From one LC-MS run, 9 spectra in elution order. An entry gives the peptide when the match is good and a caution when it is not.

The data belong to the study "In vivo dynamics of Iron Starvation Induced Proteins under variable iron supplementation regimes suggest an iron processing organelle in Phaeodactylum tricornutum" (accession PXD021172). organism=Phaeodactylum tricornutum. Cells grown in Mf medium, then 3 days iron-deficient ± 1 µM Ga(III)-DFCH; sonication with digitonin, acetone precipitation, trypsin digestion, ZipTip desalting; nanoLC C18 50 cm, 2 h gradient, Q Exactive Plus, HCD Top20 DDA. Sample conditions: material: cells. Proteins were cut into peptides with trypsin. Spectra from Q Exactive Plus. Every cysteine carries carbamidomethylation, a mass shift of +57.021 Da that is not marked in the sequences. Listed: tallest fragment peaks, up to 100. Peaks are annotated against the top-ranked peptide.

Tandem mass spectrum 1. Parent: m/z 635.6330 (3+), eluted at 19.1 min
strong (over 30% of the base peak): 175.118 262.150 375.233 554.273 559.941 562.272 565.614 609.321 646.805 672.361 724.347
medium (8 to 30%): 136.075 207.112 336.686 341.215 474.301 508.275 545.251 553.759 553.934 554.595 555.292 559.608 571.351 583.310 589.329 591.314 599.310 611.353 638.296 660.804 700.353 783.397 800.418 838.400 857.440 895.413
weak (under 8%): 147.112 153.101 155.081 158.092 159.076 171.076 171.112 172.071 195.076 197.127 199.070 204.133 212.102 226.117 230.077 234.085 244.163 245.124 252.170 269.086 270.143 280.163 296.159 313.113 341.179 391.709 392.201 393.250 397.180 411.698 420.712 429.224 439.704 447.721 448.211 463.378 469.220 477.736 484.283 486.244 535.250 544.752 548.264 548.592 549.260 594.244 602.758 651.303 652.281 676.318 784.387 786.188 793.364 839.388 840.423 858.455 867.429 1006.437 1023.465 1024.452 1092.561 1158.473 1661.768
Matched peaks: no ion series assigned
Best candidate: no reliable match

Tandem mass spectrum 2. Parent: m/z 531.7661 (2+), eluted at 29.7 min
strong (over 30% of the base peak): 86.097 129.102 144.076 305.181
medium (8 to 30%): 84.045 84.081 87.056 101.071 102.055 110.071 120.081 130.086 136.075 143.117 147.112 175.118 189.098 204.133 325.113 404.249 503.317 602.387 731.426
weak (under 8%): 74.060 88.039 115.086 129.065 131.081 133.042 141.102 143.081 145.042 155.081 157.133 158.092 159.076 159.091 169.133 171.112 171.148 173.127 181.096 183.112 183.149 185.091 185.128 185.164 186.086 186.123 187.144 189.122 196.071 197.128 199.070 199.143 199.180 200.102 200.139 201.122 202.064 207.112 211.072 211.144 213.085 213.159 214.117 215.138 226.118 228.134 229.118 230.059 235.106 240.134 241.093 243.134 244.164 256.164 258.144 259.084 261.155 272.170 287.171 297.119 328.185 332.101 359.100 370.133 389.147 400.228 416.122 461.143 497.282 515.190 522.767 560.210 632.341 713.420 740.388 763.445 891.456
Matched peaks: no ion series assigned
Best candidate: no confident match

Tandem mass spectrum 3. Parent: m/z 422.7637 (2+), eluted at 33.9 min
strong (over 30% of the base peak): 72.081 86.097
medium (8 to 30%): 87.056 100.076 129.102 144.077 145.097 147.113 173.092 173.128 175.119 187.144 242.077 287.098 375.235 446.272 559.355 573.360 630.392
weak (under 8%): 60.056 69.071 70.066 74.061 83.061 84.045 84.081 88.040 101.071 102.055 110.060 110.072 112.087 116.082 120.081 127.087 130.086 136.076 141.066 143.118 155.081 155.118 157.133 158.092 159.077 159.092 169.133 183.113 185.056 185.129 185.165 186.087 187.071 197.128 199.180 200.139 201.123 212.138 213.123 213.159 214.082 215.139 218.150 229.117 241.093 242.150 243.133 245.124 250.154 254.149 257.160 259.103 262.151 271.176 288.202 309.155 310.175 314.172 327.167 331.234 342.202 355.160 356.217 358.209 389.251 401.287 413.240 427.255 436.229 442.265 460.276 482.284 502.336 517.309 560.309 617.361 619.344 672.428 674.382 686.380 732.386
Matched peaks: 72.081 immonium V, 74.061 immonium T, 84.045 immonium E-18, 84.081 immonium K-17, 86.097 immonium L/I, 102.055 immonium E, 129.102 y_1-18, 130.086 y_1-17, 145.097 a_2, 147.113 y_1, 155.081 b_2-18, 173.092 b_2, 200.139 y_2-18, 201.123 y_2-17, 218.150 y_2, 254.149 b_3-18, 314.172 internal ELA, 331.234 y_3, 342.202 internal VLE, 356.217 internal LEL, 427.255 internal LELA, 442.265 y_4-18, 460.276 y_4, 573.360 y_5, 672.428 y_6
Best candidate: ATVLELAK, 0.90
Cleavages seen: 6 of 7
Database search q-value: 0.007
Protein: Branched-chain amino acid aminotransferase (PHATRDRAFT_50806, B7FUI1)
Residues the ladder does not order: A1-T2

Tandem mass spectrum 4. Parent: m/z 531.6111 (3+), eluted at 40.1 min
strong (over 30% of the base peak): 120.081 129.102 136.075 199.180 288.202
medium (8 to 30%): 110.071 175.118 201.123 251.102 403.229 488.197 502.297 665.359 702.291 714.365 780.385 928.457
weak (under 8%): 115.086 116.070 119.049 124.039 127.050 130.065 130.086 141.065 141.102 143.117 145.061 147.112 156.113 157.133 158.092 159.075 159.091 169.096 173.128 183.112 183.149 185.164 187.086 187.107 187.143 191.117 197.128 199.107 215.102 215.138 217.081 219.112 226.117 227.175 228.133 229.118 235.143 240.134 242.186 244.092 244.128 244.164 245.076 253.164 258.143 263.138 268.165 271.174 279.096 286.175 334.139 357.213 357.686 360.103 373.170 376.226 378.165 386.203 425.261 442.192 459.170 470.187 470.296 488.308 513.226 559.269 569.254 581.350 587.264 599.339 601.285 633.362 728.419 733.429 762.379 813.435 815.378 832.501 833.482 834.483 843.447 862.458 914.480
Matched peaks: no ion series assigned
Best candidate: not identified
A peptide near this m/z would explain some peaks: FADFGVLHR (2+), giving 175.118 y_1, 219.112 b_2, 334.139 b_3, 425.261 y_3, 581.350 y_5, 728.419 y_6, 843.447 y_7, 914.480 y_8

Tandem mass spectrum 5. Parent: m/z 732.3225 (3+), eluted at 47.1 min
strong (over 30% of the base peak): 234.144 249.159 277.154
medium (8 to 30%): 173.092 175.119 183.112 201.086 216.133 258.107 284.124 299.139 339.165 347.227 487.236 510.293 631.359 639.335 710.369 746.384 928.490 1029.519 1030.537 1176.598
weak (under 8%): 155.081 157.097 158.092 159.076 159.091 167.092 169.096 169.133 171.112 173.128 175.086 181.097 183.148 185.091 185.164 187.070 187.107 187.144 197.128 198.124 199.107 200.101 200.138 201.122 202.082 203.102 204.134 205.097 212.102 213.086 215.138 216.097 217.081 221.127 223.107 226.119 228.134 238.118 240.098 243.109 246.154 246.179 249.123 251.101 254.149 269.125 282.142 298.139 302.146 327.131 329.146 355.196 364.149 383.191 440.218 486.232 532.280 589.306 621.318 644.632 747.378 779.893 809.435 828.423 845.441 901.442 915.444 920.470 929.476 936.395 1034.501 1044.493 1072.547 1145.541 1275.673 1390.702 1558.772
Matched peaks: no ion series assigned
Best candidate: unassigned

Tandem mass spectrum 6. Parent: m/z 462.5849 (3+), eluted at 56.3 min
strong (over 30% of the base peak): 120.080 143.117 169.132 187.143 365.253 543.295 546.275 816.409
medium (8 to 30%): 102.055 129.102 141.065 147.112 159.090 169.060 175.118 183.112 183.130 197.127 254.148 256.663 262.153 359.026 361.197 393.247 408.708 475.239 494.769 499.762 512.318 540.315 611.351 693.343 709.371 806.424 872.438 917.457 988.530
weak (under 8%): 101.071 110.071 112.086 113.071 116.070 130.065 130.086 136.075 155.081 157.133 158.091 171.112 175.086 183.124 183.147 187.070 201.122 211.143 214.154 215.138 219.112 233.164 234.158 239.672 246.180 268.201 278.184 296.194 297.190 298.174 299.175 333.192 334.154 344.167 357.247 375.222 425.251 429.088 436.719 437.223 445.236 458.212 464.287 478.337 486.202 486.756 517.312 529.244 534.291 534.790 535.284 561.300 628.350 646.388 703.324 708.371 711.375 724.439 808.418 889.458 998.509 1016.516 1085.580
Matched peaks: no ion series assigned
Best candidate: no peptide assigned

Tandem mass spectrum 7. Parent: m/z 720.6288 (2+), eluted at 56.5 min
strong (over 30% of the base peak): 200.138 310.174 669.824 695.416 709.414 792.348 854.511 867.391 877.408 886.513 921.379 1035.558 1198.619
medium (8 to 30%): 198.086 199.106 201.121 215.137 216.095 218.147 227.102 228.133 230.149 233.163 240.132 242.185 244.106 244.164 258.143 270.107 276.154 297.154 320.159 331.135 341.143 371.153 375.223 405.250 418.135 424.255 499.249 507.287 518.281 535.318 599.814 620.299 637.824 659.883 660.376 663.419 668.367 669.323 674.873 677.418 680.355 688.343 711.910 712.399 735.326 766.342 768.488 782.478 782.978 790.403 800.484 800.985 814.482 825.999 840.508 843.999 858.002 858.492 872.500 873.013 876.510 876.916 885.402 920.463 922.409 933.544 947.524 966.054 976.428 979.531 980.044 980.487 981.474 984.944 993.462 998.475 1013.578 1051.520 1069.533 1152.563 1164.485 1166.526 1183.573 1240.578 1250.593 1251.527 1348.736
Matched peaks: no ion series assigned
Best candidate: unknown

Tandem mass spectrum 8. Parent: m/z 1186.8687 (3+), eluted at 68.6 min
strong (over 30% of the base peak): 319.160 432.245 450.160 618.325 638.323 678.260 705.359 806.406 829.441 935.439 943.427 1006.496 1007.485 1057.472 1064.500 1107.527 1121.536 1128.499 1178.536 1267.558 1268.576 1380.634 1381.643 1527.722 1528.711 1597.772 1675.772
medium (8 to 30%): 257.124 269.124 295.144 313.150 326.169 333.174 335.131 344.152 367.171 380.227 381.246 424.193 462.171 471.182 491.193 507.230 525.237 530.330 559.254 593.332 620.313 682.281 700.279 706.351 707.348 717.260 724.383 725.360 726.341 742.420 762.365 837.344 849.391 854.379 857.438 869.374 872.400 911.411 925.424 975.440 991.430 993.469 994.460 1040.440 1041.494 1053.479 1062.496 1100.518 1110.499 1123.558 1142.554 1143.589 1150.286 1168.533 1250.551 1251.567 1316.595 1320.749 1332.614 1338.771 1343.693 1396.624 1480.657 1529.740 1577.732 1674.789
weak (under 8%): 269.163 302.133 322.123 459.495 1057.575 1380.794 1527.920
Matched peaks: no ion series assigned
Best candidate: not identified

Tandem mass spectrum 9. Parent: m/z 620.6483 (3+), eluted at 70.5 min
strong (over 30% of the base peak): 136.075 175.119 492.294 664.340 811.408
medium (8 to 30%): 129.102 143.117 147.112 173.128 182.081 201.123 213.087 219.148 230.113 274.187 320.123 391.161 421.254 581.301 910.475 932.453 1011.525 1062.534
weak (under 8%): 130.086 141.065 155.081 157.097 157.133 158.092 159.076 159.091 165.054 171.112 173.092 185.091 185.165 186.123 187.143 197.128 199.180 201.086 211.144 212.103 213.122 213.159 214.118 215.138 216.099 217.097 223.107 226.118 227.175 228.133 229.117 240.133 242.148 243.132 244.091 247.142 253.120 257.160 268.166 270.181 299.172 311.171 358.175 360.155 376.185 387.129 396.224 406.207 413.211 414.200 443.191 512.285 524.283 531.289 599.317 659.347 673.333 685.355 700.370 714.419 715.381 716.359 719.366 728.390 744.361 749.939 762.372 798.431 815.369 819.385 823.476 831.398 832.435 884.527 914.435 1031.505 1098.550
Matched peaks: no ion series assigned
Best candidate: no confident match